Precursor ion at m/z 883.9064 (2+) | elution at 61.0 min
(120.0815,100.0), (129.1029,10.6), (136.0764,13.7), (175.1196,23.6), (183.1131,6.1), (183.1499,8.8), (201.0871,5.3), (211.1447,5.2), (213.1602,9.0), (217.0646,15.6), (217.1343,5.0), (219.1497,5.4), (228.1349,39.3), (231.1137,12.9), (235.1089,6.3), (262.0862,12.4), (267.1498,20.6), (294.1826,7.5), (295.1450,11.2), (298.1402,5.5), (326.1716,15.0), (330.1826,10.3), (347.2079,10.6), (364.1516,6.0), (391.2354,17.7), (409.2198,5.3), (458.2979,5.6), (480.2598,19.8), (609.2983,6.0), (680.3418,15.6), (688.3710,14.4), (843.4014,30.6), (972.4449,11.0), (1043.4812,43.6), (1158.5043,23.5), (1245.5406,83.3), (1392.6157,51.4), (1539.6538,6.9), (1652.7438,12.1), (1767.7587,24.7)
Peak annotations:
* 175.1196 = y1 +R
* 409.2198 = y3 +YA
* 480.2598 = y4 +A
* 680.3418 = y6 +AE
* 843.4014 = y7 +Y
* 972.4449 = y8 +E
* 1043.4812 = y9 +A
* 1245.5406 = y11 +SD
* 1392.6157 = y12 +F
* 228.1349 = b3 +AGV
* 609.2983 = b6 +FFS
* 1158.5043 = b11
* 201.0871 = internal AE
* 235.1089 = internal FS
* 267.1498 = internal FF-CO
* 295.1450 = internal FF
* 364.1516 = internal AEY
* 120.0815 = immonium F
* 136.0764 = immonium Y
Call: AGVFFSDAEYAEAYAR [secure, 99%]
Molecular formula: C81H111N19O26 | Calculated monoisotopic mass: 1765.7948 Da | Intensity explained: 70% | Neutral mass: 1765.798 Da

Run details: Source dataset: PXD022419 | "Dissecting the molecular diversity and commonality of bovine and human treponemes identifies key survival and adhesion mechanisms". The sample: material: cell pellet. Proteolysis was carried out with trypsin. For these measurements the instrument was Q Exactive.